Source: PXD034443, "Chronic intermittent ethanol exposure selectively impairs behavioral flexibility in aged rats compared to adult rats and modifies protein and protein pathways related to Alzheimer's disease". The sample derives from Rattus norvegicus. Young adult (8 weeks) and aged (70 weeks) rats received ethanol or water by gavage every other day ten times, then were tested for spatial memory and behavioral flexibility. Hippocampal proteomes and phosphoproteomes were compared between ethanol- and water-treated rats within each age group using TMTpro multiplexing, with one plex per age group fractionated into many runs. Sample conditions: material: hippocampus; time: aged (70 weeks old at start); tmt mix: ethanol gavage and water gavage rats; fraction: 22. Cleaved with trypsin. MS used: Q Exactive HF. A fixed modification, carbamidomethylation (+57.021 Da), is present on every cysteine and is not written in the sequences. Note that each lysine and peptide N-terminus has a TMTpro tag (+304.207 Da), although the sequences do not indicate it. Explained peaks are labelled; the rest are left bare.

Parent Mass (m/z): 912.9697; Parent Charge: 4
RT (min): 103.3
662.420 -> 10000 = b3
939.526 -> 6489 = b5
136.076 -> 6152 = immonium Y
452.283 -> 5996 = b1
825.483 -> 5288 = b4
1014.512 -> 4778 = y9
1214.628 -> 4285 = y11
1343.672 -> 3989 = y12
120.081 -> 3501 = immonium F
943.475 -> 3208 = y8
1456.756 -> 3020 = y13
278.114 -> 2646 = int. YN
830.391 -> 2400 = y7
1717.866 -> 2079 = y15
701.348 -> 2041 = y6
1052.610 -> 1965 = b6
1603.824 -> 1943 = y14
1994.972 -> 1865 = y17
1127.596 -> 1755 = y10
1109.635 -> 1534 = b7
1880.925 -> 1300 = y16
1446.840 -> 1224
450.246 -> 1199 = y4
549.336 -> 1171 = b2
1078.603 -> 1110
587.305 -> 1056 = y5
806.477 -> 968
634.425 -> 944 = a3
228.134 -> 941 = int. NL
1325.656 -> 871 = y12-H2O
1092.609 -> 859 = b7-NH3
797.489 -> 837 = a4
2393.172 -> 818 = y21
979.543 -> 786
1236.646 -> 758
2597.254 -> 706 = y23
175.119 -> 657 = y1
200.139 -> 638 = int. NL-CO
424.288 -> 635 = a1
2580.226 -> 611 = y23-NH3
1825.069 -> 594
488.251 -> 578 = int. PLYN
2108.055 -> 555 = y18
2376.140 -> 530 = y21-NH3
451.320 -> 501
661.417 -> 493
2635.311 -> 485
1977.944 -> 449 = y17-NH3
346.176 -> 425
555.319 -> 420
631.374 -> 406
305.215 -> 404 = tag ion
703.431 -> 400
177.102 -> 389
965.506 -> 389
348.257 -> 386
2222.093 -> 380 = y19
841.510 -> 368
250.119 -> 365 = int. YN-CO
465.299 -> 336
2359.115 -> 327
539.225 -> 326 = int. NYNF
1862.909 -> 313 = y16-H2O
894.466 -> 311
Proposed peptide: FPLYNLGFGNNLNYNFLESLALENHGFAR
Confidence in the match: 99%
Lower-ranked matches: none found
Chemical formula: C164[13C]7H247N41[15N]2O46 | Theoretical neutral mass: 3647.8486 Da | Matched intensity: 89% | Cleavages seen: 25 of 28 | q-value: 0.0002 | Measured neutral mass: 3647.850 Da | Order not fixed by the main ion series: G9-N10, G26-A28